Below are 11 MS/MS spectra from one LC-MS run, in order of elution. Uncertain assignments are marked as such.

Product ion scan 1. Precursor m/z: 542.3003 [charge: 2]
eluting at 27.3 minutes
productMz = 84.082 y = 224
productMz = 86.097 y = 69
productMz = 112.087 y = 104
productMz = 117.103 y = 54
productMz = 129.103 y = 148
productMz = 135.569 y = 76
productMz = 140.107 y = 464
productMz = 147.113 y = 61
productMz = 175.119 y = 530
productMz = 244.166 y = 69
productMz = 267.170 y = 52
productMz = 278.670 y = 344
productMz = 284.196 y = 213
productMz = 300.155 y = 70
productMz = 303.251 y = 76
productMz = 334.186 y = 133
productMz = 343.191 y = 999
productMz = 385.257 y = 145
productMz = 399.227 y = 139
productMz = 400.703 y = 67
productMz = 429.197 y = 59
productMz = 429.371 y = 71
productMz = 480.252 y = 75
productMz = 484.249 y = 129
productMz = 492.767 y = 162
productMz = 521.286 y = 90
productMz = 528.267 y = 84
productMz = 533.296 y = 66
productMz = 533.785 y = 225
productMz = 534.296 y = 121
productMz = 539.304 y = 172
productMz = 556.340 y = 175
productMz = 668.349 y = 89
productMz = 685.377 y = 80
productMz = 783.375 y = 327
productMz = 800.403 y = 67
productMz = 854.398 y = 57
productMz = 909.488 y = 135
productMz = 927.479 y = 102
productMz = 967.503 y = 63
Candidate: VK[Propionyl]DEPQRR
Certainty: 90%
Interpreted peaks: y1+ at 175.119, y4+ at 556.340, y4++ at 278.670, y5+ at 685.377, y5++ at 343.191, y6+ at 800.403, y6++ at 400.703, y7++ at 492.767, b2+ at 284.196, b3+ at 399.227, b4+ at 528.267, b7+ at 909.488, y4-NH3+ at 539.304, y5-NH3+ at 668.349, y5-H2O++ at 334.186, y6-NH3+ at 783.375, y7-NH3+ at 967.503, y7-NH3++ at 484.249, b2-NH3+ at 267.170, parent-H2O++ at 533.296, parent-NH3++ at 533.785, internal K[Propionyl]D at 300.155, internal K[Propionyl]DE at 429.197, Imm-R-NH3 at 112.087

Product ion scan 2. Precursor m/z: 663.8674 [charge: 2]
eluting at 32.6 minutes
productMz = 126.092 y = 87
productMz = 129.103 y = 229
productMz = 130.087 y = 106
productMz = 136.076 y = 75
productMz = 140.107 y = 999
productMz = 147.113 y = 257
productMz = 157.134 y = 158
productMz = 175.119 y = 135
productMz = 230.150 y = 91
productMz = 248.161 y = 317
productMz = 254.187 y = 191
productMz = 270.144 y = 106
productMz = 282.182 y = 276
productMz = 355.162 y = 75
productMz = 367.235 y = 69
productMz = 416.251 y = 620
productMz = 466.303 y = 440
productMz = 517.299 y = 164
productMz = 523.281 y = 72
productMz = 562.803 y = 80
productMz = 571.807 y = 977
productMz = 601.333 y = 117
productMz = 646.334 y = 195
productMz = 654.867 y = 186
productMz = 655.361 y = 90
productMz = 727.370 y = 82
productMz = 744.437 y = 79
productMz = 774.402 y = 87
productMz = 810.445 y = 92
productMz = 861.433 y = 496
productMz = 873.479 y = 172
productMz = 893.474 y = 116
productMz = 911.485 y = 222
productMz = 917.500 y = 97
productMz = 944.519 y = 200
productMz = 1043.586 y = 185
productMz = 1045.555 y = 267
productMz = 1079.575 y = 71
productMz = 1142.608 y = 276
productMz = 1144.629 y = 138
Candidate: K[Propionyl]PK[Propionyl]SQETPATK
Certainty: 45%
Close rivals: [Propionyl]-KPK[Propionyl]SQETPATK, probability 45%
Positional isomers that this scan does not fully resolve.
Interpreted peaks under the best match: y1+ at 147.113, y2+ at 248.161, y4+ at 416.251, y5+ at 517.299, y7+ at 774.402, y8+ at 861.433, y9+ at 1045.555, y9++ at 523.281, y10+ at 1142.608, y10++ at 571.807, b2+ at 282.182, b3+ at 466.303, b6+ at 810.445, b7+ at 911.485, b9+ at 1079.575, y1-H2O+ at 129.103, y1-NH3+ at 130.087, y2-H2O+ at 230.150, y10-H2O++ at 562.803, b7-H2O+ at 893.474, a1+ at 157.134, a2+ at 254.187, parent-H2O++ at 654.867, parent-NH3++ at 655.361, internal TPA at 270.144

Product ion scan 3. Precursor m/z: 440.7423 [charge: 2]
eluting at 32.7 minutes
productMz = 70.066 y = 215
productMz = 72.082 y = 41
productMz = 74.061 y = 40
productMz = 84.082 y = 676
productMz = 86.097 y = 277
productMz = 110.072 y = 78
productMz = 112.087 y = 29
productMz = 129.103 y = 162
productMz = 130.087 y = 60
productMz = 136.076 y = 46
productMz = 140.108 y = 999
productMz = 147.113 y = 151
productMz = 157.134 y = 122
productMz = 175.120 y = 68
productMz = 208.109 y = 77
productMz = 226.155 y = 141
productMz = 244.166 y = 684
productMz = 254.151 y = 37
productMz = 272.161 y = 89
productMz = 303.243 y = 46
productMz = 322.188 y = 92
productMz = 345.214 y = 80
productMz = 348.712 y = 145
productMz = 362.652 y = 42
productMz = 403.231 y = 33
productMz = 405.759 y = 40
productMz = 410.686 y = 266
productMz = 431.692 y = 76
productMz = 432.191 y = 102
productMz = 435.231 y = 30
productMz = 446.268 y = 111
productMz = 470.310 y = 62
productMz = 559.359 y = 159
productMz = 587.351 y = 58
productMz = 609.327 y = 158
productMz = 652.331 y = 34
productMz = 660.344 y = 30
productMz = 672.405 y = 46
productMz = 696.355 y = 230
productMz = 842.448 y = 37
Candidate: K[Propionyl]SYTTPK
Certainty: 85%
Close rivals: [Propionyl]-KSYTTPK, probability 5%
Positional isomers that this scan does not fully resolve.
Interpreted peaks under the best match: y1+ at 147.113, y2+ at 244.166, y3+ at 345.214, y4+ at 446.268, y5+ at 609.327, y6+ at 696.355, b2+ at 272.161, b3+ at 435.231, y1-H2O+ at 129.103, y1-NH3+ at 130.087, y2-H2O+ at 226.155, b2-H2O+ at 254.151, a1+ at 157.134, Imm-P at 70.066, Imm-T at 74.061, Imm-K-NH3 at 84.082, Imm-Y at 136.076

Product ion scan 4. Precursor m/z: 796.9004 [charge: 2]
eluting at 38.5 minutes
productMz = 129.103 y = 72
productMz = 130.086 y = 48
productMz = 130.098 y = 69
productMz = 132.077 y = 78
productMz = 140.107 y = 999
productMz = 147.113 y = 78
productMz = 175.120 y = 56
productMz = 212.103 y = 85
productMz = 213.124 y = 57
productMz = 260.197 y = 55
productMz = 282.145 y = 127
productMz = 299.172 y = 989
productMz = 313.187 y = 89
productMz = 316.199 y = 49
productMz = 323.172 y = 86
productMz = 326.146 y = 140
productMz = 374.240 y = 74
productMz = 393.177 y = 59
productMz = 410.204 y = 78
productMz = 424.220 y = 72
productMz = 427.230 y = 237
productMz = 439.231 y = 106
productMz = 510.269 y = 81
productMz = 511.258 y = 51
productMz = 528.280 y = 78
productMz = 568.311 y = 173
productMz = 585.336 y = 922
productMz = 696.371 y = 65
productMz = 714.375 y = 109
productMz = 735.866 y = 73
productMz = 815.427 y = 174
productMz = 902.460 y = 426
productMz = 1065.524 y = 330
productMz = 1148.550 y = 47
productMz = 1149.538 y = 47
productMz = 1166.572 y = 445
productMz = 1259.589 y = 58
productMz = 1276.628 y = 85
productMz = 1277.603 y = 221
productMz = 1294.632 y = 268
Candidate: NK[Propionyl]QTYSTEPNNLK
Certainty: 90%
Interpreted peaks: y1+ at 147.113, y2+ at 260.197, y3+ at 374.240, y5+ at 585.336, y6+ at 714.375, y7+ at 815.427, y8+ at 902.460, y9+ at 1065.524, y10+ at 1166.572, y11+ at 1294.632, b2+ at 299.172, b3+ at 427.230, b4+ at 528.280, y1-H2O+ at 129.103, y1-NH3+ at 130.086, y5-NH3+ at 568.311, y6-H2O+ at 696.371, y10-H2O+ at 1148.550, y10-NH3+ at 1149.538, y11-H2O+ at 1276.628, y11-NH3+ at 1277.603, b2-NH3+ at 282.145, b3-NH3+ at 410.204, b4-H2O+ at 510.269, internal PN at 212.103, internal K[Propionyl]Q at 313.187, internal PNN at 326.146, internal QTY at 393.177, internal PNNL at 439.231

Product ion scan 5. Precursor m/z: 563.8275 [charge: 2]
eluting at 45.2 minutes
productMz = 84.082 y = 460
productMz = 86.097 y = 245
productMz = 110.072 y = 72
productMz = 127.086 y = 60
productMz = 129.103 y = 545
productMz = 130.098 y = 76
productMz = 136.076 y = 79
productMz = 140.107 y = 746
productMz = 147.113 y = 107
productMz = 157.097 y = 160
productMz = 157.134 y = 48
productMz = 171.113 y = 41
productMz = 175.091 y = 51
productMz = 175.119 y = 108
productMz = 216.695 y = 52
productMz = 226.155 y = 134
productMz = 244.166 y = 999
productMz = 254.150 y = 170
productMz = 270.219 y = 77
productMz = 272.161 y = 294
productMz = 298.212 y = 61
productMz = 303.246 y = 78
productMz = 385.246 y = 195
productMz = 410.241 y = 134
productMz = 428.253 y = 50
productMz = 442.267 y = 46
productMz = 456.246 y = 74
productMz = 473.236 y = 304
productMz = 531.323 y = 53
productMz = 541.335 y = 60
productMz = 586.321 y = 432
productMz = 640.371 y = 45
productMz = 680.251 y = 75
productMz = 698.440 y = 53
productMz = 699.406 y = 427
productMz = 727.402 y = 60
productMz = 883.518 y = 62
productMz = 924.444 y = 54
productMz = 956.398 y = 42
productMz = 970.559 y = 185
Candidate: GVSK[Propionyl]IIGGDPK
Certainty: 90%
Interpreted peaks: y1+ at 147.113, y2+ at 244.166, y5+ at 473.236, y6+ at 586.321, y7+ at 699.406, y8++ at 442.267, y9+ at 970.559, b2+ at 157.097, b4+ at 428.253, b5+ at 541.335, y2-H2O+ at 226.155, b4-H2O+ at 410.241, a2+ at 129.103, internal IG at 171.113, internal SK[Propionyl]-H2O at 254.150, internal K[Propionyl]I-CO at 270.219, internal SK[Propionyl] at 272.161, internal K[Propionyl]I at 298.212, internal SK[Propionyl]I at 385.246, Imm-K-NH3 at 84.082, Imm-L/I at 86.097

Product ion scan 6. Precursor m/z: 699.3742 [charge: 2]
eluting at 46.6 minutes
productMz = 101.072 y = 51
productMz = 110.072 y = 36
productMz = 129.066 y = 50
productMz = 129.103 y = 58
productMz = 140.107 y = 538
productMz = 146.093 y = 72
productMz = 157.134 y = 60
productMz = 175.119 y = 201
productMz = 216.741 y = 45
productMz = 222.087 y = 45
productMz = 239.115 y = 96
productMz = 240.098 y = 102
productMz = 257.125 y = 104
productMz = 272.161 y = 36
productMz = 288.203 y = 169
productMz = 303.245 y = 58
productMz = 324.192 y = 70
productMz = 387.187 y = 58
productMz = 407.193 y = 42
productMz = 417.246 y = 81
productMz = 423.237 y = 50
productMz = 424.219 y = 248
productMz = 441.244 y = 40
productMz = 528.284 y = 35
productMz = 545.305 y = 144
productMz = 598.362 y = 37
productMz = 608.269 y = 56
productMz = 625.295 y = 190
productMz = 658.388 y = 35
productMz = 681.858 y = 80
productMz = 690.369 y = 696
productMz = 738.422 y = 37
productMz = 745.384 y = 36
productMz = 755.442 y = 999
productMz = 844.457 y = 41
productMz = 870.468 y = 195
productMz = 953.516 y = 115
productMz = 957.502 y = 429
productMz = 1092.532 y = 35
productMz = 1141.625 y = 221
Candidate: QQK[Propionyl]SDPIQEIR
Certainty: 90%
Interpreted peaks: y1+ at 175.119, y2+ at 288.203, y3+ at 417.246, y4+ at 545.305, y5+ at 658.388, y6+ at 755.442, y7+ at 870.468, y8+ at 957.502, y9+ at 1141.625, b2+ at 257.125, b3+ at 441.244, y6-NH3+ at 738.422, b2-H2O+ at 239.115, b2-NH3+ at 240.098, b3-H2O+ at 423.237, b3-NH3+ at 424.219, b5-H2O+ at 625.295, b9-H2O+ at 1092.532, a1+ at 101.072, parent-H2O++ at 690.369, internal K[Propionyl]S at 272.161, internal K[Propionyl]SD at 387.187

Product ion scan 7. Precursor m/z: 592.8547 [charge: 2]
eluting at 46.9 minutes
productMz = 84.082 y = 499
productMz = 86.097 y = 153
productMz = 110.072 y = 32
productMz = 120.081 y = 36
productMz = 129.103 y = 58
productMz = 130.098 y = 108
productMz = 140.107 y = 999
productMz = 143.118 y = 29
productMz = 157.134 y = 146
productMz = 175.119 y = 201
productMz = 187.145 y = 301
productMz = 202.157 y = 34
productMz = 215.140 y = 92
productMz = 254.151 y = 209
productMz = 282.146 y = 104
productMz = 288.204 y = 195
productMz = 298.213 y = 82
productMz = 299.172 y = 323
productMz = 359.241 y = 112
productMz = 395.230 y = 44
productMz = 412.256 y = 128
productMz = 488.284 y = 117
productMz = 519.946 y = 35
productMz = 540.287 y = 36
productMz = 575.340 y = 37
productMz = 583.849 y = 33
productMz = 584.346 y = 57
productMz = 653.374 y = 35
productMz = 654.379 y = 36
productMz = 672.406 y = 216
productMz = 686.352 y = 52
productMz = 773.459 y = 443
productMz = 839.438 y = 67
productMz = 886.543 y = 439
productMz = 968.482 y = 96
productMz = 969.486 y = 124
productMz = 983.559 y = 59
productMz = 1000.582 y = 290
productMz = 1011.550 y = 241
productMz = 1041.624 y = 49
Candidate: K[Propionyl]NLTK[Propionyl]EAIR
Certainty: 85%
Close rivals: [Propionyl]-KNLTK[Propionyl]EAIR, probability 5%
Positional isomers that this scan does not fully resolve.
Interpreted peaks under the best match: y1+ at 175.119, y2+ at 288.204, y3+ at 359.241, y4+ at 488.284, y5+ at 672.406, y6+ at 773.459, y7+ at 886.543, y8+ at 1000.582, b2+ at 299.172, b3+ at 412.256, y8-NH3+ at 983.559, b2-NH3+ at 282.146, b3-NH3+ at 395.230, a1+ at 157.134, parent-H2O++ at 583.849, parent-NH3++ at 584.346, internal LT-CO at 187.145, internal LT at 215.140, Imm-L/I at 86.097

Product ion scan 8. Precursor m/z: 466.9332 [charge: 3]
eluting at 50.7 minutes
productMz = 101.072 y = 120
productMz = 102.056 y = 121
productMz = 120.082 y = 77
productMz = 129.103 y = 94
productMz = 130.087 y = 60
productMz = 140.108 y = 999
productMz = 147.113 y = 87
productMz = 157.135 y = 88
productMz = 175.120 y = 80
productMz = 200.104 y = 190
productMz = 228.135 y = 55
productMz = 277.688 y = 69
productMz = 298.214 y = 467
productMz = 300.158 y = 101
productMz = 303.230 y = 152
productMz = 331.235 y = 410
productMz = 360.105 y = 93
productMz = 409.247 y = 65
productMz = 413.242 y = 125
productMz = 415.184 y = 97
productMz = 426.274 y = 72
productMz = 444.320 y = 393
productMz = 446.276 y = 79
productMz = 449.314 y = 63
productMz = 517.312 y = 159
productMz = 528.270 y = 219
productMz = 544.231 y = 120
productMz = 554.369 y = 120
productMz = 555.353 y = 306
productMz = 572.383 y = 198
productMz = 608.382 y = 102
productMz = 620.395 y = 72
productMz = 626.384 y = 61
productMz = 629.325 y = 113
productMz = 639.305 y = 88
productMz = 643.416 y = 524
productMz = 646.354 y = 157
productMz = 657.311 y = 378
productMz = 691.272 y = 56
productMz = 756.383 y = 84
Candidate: LK[Propionyl]DDEVAQLK[Propionyl]K
Certainty: 85%
Interpreted peaks: y1+ at 147.113, y2+ at 331.235, y3+ at 444.320, y4+ at 572.383, y5+ at 643.416, b2+ at 298.214, b3+ at 413.242, b4+ at 528.270, b5+ at 657.311, b6+ at 756.383, y1-H2O+ at 129.103, y1-NH3+ at 130.087, y4-H2O+ at 554.369, y4-NH3+ at 555.353, y5-NH3+ at 626.384, b5-H2O+ at 639.305, internal AQ at 200.104, internal K[Propionyl]D at 300.158, internal DDE at 360.105, internal K[Propionyl]DD at 415.184, internal QLK[Propionyl] at 426.274, internal K[Propionyl]DDE at 544.231, Imm-Q at 101.072, Imm-E at 102.056

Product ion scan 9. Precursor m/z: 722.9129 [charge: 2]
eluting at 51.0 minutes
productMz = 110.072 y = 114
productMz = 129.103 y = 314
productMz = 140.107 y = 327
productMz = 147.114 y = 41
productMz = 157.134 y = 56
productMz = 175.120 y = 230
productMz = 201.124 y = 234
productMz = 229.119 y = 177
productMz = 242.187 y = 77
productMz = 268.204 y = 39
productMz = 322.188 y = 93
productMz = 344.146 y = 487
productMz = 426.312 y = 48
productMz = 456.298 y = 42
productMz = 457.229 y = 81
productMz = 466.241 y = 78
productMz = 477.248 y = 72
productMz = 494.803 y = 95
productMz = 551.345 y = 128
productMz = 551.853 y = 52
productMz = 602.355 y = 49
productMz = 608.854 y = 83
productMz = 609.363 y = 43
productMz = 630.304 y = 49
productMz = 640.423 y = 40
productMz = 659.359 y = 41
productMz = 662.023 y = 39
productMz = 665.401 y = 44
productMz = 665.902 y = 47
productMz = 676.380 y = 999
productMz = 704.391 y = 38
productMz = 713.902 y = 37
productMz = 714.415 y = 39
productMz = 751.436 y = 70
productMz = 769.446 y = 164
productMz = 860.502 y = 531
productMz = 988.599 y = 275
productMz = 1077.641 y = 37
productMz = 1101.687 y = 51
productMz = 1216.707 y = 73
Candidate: DLDLKK[Propionyl]PIYQR
Certainty: 90%
Interpreted peaks: y1+ at 175.120, y3+ at 466.241, y5+ at 676.380, y6+ at 860.502, y7+ at 988.599, y7++ at 494.803, y8+ at 1101.687, y8++ at 551.345, y9+ at 1216.707, y9++ at 608.854, y10++ at 665.401, b2+ at 229.119, b3+ at 344.146, b4+ at 457.229, b6+ at 769.446, y5-NH3+ at 659.359, b6-H2O+ at 751.436, a2+ at 201.124, parent-H2O++ at 713.902, internal LK at 242.187, internal LKK[Propionyl] at 426.312, y10++ M+1 at 665.902

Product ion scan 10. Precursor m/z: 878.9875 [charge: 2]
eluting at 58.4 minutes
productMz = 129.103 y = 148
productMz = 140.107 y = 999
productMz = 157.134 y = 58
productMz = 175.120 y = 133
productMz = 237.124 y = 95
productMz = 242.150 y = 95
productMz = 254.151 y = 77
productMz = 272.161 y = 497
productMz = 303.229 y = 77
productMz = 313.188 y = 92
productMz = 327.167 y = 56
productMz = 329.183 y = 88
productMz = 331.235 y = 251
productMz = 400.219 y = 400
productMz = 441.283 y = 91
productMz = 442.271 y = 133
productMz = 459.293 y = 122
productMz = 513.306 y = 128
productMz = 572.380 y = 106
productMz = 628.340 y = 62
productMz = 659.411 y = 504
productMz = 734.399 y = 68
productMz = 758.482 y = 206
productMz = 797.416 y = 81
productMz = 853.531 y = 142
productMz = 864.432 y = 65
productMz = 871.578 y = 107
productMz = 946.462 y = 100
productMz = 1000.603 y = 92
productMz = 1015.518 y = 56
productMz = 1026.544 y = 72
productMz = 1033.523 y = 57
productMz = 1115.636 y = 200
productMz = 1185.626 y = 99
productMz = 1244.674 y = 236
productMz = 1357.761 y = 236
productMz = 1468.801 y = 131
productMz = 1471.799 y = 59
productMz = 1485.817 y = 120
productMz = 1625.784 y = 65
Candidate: SK[Propionyl]QLEDELVSLQK[Propionyl]K
Certainty: 90%
Interpreted peaks: y2+ at 331.235, y3+ at 459.293, y4+ at 572.380, y5+ at 659.411, y6+ at 758.482, y8+ at 1000.603, y9+ at 1115.636, y10+ at 1244.674, y11+ at 1357.761, y12+ at 1485.817, b2+ at 272.161, b3+ at 400.219, b4+ at 513.306, y1-H2O+ at 129.103, y3-H2O+ at 441.283, y3-NH3+ at 442.271, y12-NH3+ at 1468.801, y12-H2O++ at 734.399, b2-H2O+ at 254.151, b13-NH3++ at 797.416, internal QL at 242.150, internal K[Propionyl]Q at 313.188, internal SLQ at 329.183

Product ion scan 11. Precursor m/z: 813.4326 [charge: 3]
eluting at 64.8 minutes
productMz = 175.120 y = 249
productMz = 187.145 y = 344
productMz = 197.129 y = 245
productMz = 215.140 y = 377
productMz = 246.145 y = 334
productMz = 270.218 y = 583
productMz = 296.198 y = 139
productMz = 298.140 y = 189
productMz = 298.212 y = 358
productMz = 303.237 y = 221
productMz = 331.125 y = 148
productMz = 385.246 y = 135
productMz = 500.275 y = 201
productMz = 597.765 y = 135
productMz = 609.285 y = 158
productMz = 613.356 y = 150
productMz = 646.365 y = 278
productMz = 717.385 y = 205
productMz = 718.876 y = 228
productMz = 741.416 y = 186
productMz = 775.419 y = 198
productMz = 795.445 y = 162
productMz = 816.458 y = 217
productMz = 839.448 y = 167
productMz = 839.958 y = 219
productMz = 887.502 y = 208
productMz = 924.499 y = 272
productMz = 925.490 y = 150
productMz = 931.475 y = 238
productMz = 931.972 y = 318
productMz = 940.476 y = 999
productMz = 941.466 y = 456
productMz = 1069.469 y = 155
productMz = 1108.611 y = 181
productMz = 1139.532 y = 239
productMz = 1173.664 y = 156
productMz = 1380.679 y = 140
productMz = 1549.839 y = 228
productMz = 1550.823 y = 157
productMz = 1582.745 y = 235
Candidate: K[Propionyl]LSDLQTQLSHEIQSDVLTIN
Certainty: 85%
Close rivals: [Propionyl]-KLSDLQTQLSHEIQSDVLTIN, probability 5%
Positional isomers that this scan does not fully resolve.
Interpreted peaks under the best match: y2+ at 246.145, b2+ at 298.212, b3+ at 385.246, b4+ at 500.275, b5+ at 613.356, b6+ at 741.416, b12++ at 718.876, b13+ at 1549.839, b13++ at 775.419, b14++ at 839.448, b16++ at 940.476, b16-H2O++ at 931.475, b16-NH3++ at 931.972, a2+ at 270.218, internal LT-CO at 187.145, internal LT-H2O at 197.129, internal LT at 215.140, internal QSD at 331.125

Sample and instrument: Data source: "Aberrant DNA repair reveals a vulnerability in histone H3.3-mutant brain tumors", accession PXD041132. The sample material stems from Homo sapiens. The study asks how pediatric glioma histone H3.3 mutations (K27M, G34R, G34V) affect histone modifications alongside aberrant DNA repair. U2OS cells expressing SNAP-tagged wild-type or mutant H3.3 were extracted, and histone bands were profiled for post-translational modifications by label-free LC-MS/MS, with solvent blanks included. The sample: strain: U2OS; material: cells (histone gel bands from total extract). The proteins had been digested by trypsin. Recorded with HCD fragmentation (instrument: Q Exactive HF).